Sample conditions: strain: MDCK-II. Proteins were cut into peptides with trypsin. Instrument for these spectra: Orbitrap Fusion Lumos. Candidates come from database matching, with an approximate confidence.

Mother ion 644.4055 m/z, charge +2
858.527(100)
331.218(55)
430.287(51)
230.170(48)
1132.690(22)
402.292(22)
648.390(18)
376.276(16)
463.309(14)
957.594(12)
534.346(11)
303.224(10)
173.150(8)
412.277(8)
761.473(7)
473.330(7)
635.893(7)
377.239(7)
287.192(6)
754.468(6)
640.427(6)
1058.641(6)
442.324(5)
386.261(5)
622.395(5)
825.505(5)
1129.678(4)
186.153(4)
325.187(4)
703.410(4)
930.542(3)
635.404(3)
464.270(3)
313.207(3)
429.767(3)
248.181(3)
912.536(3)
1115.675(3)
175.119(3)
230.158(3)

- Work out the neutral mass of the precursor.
  1286.796 Da, found by subtracting 1.00728 from the m/z and multiplying the difference by 2.

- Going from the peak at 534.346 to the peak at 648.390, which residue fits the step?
  Observed 114.044, residue mass 114.043, matched to asparagine (N).

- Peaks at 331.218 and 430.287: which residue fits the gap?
  It works out to 99.069, which fits valine (V) (residue mass 99.068).

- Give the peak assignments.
  376.276 is y1 +K[TMT6plex]; 463.309 is y2 +S; 534.346 is y3 +A; 648.390 is y4 +N; 761.473 is y5 +L; 858.527 is y6 +P; 429.767 is y6(2+); 957.594 is y7 +V; 331.218 is b1 +[TMT6plex]-T; 430.287 is b2 +V; 640.427 is b4 +PL; 754.468 is b5 +N; 825.505 is b6 +A; 912.536 is b7 +S; 412.277 is b2-H2O; 303.224 is a1; 402.292 is a2; 635.404 is p-H2O(2+); 635.893 is p-NH3(2+); 325.187 is internal-PLN; 230.170 is cleaved tag

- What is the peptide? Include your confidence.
  1. [TMT6plex]-TVPLNASK[TMT6plex] (confident)

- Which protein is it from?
  VAMP associated protein A (VAPA, A0A8C0QN06), residues 329 to 336.

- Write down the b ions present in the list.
  b1, b2, b4, b5, b6 and b7.

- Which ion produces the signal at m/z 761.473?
  The signal at m/z 761.473 corresponds to y5, namely the last 5 residues (LNASK), charge 1+.

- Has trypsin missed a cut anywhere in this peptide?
  The peptide contains none.